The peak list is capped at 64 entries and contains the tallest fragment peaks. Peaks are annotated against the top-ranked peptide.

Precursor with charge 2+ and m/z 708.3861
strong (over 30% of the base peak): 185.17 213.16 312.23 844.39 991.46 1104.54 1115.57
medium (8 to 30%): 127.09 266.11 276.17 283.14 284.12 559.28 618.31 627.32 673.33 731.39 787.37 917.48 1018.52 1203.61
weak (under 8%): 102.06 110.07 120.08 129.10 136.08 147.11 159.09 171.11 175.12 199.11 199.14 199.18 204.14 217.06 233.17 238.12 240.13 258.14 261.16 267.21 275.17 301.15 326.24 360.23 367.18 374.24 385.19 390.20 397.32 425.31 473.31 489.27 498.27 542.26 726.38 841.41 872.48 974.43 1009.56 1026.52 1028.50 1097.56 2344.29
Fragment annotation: {"102.06": "imm. E", "120.08": "imm. F", "175.12": "y1", "185.17": "a2", "199.14": "int(VV)", "213.16": "b2", "233.17": "int(LF-CO)", "261.16": "int(LF)", "266.11": "int(PGE-H2O)", "276.17": "y2", "284.12": "int(PGE)", "312.23": "b3", "360.23": "int(VLF)", "397.32": "a4", "425.31": "b4", "542.26": "y5-NH3", "559.28": "y5", "673.33": "y6", "787.37": "y7", "844.39": "y8", "974.43": "y9-NH3", "991.46": "y9", "1104.54": "y10", "1203.61": "y11"}
Putative IDs:
* LVVLFGNNPGETR: 99%
Molecular formula: C63H102N18O19
Matched intensity: 64%
Bond coverage: 9 of 12
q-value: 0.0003
Measured neutral mass: 1414.758 Da

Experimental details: Sample source (organism): Enterobacter cloacae. Recorded for this sample: strain: ATCC 23355; material: cell lysate; extract: streptavidin enrichment of click-labelled proteins. Proteolysis: trypsin. MS used: Q Exactive Plus. Processing: isotope clusters collapsed and converted to charge 1; other peaks left as measured.